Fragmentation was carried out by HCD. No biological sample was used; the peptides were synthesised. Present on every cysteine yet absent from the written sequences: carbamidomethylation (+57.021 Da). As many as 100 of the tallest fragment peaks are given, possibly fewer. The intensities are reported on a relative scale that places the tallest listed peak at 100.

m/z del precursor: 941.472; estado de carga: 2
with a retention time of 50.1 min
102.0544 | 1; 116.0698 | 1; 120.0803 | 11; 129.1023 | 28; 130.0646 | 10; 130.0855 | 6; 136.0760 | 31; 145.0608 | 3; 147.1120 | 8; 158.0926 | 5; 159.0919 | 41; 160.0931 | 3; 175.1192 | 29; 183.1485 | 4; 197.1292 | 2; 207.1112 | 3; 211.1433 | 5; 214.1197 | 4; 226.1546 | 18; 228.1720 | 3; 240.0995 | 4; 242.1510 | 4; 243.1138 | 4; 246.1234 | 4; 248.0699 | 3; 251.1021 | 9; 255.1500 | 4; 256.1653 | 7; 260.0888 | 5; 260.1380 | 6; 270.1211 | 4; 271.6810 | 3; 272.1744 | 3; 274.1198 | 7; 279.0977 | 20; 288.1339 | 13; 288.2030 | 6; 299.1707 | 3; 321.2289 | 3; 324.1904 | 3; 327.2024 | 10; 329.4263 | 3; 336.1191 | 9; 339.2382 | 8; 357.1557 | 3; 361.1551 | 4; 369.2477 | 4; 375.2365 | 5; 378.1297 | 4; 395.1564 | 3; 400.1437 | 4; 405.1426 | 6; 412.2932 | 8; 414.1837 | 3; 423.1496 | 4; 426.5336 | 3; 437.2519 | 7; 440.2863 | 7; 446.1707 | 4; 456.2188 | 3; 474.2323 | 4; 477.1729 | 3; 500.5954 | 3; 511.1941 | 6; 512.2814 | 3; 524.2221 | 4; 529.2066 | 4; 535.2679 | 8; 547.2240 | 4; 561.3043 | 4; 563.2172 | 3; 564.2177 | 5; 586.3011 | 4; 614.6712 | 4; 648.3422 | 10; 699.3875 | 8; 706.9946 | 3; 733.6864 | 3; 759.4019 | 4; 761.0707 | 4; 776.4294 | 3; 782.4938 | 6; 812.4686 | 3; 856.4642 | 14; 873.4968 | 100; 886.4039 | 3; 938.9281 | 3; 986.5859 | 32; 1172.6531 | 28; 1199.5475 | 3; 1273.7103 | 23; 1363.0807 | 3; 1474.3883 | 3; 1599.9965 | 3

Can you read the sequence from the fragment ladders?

For the precursor at m/z 941.472 in charge state 2+, the neutral mass is 1880.929 Da.

Start at 19.018 (water plus a proton) and follow the y series from the C-terminus:
y1 175.1192: +156.1014 = R
y2 288.2030: +113.0838 = L/I
y3 375.2365: +87.0335 = S
y4 535.2679: +160.0314 = C(+57.02)
y5 648.3422: +113.0743 = L/I
y7 873.4968: +225.1546 = tentatively K + P, order unknown
y8 986.5859: +113.0891 = L/I
y9 1172.6531: +186.0672 = W
y10 1273.7103: +101.0572 = T
Step from the last y ion to MH+: 608.23 = an unassigned stretch

b ladder from the N-terminus, baseline proton = 1.007:
b2 279.0977: +278.0904 = tentatively D + Y, or F + M, or M + M(+15.99), order unknown
b3 336.1191: +57.0214 = G
b4 423.1496: +87.0305 = S

b 423.1496 plus y 1273.7103 differs from the neutral mass plus two protons by 186.08 = W

What the steps support is {278.0904}GSWTWL{225.1546}LCSLR; they leave the rest open. Each L may be isoleucine.

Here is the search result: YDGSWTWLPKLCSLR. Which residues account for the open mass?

Gap 278.0904 -> YD (278.090)
Gap 225.1546 -> PK (225.148)
Its calculated mass is 1880.924 Da, and the precursor gives 1880.929.

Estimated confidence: firm
Fragment assignments: 175.12 y(1), 288.20 y(2), 375.24 y(3), 535.27 y(4), 648.34 y(5), 873.50 y(7), 437.25 y(7)^2+, 986.59 y(8), 1172.65 y(9), 1273.71 y(10), 279.10 b(2), 336.12 b(3), 423.15 b(4), 158.09 y(1)-17, 856.46 y(7)-17, 405.14 b(4)-18, 251.10 a(2), 395.16 a(4), 145.06 internal-GS, 183.15 internal-LP-28, 211.14 internal-LP, 226.15 internal-PK, 246.12 internal-SW-28, 248.07 internal-CS, 260.09 internal-DGS, 260.14 internal-WT-28, 274.12 internal-SW, 288.13 internal-WT, 339.24 internal-LPK, 361.16 internal-LCS, 586.30 internal-PKLCS, 699.39 internal-PKLCSL, 136.08 imm. Y, 159.09 imm. W, 160.09 imm. W M+1